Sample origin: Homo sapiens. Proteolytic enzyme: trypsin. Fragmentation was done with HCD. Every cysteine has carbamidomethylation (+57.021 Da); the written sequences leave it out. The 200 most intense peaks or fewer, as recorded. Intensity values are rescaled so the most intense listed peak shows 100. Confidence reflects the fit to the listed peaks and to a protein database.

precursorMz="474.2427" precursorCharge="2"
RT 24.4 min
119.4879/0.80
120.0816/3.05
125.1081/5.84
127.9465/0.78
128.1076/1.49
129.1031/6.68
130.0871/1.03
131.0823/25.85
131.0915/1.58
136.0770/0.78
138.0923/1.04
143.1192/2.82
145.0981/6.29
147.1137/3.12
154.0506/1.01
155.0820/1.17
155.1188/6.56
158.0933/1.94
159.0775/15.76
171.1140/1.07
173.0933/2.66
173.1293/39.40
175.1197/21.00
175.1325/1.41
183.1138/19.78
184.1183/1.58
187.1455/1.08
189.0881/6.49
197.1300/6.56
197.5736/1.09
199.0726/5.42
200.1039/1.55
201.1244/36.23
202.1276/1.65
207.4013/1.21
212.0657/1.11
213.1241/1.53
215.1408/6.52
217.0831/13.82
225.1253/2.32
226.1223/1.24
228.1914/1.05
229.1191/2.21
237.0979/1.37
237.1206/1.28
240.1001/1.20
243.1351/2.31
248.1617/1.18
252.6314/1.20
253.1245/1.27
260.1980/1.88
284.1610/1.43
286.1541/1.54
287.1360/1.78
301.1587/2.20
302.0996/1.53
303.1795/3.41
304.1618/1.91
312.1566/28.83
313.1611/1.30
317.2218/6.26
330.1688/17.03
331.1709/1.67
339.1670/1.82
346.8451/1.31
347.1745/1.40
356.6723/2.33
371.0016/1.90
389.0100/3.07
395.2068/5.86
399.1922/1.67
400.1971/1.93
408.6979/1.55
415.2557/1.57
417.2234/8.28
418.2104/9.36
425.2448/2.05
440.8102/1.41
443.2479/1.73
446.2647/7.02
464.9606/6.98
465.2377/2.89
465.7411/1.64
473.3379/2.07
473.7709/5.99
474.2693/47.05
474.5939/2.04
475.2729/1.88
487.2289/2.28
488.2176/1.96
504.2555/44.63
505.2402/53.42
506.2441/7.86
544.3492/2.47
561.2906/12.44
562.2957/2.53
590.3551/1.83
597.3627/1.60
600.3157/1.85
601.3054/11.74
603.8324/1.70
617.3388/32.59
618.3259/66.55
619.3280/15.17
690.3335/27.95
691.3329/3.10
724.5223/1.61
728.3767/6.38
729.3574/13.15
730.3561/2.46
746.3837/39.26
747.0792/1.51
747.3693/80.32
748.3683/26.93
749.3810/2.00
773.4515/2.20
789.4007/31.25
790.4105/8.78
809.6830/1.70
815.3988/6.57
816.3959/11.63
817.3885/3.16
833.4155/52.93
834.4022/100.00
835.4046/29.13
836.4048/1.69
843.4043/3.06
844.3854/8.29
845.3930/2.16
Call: LSELSNQ[+0.9840]R (prob. 60%); alternatively LSELSN[+0.9840]QR (prob. 25%)
The peaks do not settle the modification site.
Ion assignments for the first candidate:
* 834.4022 = y7
* 747.3693 = y6
* 618.3259 = y5
* 505.2402 = y4
* 173.1293 = a2
* 201.1244 = b2
* 835.4046 = y7 13C
* 312.1566 = b3-18
* 748.3683 = y6 13C
* 175.1197 = y1
* 183.1138 = b2-18
* 330.1688 = b3
* 619.3280 = y5 13C
* 217.0831 = int. SE
* 729.3574 = y6-18
* 601.3054 = y5-17
* 816.3959 = y7-18
* 418.2104 = y3
* 506.2441 = y4 13C
* 215.1408 = int. EL-28
* 189.0881 = int. SE-28
* 199.0726 = int. SE-18
* 465.2377 = p-18^2
* 730.3561 = y6-18 13C
* 225.1253 = int. EL-18
* 243.1351 = int. EL
* 487.2289 = y4-18
* 425.2448 = b4-18
* 488.2176 = y4-17
* 158.0933 = y1-17
* 400.1971 = y3-18
* 304.1618 = y2
* 600.3157 = y5-18
* 287.1360 = y2-17
* 443.2479 = b4
* 836.4048 = y7 13C2
* 331.1709 = b3 13C
* 202.1276 = b2 13C
* 465.7411 = p-18^2 13C
* 184.1183 = b2-18 13C
* 415.2557 = a4
* 408.6979 = y7-18^2
* 286.1541 = y2-18
* 313.1611 = b3-18 13C
* 253.1245 = y4^2